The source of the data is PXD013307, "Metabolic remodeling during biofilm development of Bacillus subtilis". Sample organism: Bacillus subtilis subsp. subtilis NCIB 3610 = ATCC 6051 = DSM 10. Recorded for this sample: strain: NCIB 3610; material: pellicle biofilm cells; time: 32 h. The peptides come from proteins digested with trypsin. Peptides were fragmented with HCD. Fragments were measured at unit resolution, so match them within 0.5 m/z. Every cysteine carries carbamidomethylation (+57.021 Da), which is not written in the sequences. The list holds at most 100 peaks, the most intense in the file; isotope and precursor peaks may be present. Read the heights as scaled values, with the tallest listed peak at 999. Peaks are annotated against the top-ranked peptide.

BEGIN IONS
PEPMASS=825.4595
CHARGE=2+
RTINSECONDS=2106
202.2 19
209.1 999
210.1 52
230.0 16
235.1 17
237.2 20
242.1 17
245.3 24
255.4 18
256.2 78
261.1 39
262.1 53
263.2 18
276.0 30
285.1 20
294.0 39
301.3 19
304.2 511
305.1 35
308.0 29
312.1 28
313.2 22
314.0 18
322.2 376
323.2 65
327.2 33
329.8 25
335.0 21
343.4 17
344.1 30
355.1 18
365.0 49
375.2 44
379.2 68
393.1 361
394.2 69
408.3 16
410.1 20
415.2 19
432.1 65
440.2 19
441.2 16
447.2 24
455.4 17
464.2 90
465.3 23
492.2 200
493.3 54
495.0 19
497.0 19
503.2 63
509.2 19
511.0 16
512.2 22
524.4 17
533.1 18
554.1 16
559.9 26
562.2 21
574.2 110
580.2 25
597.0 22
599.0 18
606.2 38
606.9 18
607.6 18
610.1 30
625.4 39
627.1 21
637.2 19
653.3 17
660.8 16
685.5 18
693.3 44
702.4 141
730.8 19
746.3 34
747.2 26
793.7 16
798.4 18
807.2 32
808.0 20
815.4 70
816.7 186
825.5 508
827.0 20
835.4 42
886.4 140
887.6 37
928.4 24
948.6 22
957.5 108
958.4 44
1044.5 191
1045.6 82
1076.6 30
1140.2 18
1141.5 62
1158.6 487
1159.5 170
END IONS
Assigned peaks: y(2)+ +SR = 262.1, y(4)+ +GI = 432.1, y(5)+ +A = 503.2, y(6)+ +A = 574.2, y(7)+ +Q = 702.4, y(8)+ +L = 815.4, y(9)+ +A = 886.4, y(10)+ +A = 957.5, y(11)+ +S = 1044.5, y(12)+ +N = 1158.6, b(2)+ +HA = 209.1, b(3)+ +I = 322.2, b(4)+ +A = 393.1, b(5)+ +V = 492.2, b(7)+ +NS = 693.3, b(9)+ +AA = 835.4, b(10)+ +L = 948.6, b(11)+ +Q = 1076.6, y(12)-NH3+ = 1141.5, b(3)-H2O+ = 304.2, b(8)-H2O+ = 746.3, a(5)+ = 464.2, parent-H2O++ = 816.7, b(4)+ isotope = 394.2, b(5)+ isotope = 493.3, y(9)+ isotope = 887.6, y(10)+ isotope = 958.4, y(11)+ isotope = 1045.6, y(12)+ isotope = 1159.5
Possible sequences:
  HAIAVNSAALQAAGISR | 0.99
Modified residues: none
Theoretical neutral mass: 1648.9009 Da
Matched intensity: 68%
Taxon: Bacillus subtilis
Order not shown by the fragments: H1-A2, G14-I15, S16-R17